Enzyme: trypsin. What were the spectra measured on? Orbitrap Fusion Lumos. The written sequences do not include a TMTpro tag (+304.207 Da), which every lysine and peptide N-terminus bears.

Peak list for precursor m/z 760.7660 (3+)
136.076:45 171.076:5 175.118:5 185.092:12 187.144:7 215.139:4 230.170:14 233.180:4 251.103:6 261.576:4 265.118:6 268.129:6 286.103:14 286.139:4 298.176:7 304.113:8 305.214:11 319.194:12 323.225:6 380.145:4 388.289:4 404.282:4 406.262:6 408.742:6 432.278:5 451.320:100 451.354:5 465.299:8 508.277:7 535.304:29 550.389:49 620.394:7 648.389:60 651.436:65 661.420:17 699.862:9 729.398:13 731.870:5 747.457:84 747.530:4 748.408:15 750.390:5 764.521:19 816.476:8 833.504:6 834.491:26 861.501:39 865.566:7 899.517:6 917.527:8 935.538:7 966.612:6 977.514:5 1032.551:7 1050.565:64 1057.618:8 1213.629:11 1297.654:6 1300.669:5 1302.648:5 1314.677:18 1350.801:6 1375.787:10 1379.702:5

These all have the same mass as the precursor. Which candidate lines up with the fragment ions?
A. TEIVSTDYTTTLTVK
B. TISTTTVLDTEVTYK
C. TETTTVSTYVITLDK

Answer: A

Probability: 0.99
Labelled peaks: 451.320: y(1) | 550.389: y(2) | 651.436: y(3) | 764.521: y(4) | 865.566: y(5) | 966.612: y(6) | 406.262: b(1) | 535.304: b(2) | 648.389: b(3) | 747.457: b(4) | 834.491: b(5) | 935.538: b(6) | 1050.565: b(7) | 1213.629: b(8) | 1314.677: b(9) | 816.476: b(5)-H2O | 917.527: b(6)-H2O | 1032.551: b(7)-H2O | 620.394: a(3) | 187.144: internal TL-CO | 215.139: internal TL | 265.118: internal YT | 286.103: internal STD-H2O | 304.113: internal STD | 380.145: internal TDY | 136.076: immonium Y | 305.214: intact tag